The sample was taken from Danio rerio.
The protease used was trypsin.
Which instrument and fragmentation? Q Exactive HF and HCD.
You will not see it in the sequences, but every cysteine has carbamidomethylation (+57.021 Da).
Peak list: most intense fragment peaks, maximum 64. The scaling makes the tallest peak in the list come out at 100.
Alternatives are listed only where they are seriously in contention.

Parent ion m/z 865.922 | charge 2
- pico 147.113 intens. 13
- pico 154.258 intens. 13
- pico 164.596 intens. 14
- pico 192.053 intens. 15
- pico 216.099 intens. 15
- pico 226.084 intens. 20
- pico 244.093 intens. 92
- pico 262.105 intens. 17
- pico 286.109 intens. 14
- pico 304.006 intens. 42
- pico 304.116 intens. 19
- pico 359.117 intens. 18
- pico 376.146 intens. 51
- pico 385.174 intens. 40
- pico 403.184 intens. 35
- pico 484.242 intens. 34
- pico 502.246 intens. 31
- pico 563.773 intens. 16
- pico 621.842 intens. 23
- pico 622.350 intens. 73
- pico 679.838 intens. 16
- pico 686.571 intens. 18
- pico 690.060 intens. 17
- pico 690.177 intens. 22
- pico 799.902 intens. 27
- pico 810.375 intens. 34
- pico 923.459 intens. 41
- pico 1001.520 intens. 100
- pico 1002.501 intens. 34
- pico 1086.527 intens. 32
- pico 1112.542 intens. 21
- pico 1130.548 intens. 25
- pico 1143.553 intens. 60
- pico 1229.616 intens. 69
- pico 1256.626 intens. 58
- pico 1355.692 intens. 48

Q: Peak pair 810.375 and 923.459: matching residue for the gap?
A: The residue matching the gap of 113.084 is leucine or isoleucine (L/I), residue mass 113.084.

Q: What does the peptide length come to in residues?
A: Residue count: 17.

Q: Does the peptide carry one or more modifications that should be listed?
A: No modification to report.

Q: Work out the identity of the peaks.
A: y2 = 262.11; y3 = 376.15; b9 = 810.38; b10 = 923.46; b11 = 1086.53; b12 = 1143.55; b13 = 1256.63; b14 = 1355.69; b16^2 = 799.90; y2-H2O = 244.09; y3-NH3 = 359.12; internal-TGG = 216.10

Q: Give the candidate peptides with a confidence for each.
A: VGSHVTGGDIYGLVNEN
Match confidence: high, 99%

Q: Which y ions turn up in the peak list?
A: y2 and y3.

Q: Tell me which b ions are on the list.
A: b9, b10, b11, b12, b13, b14 and b16.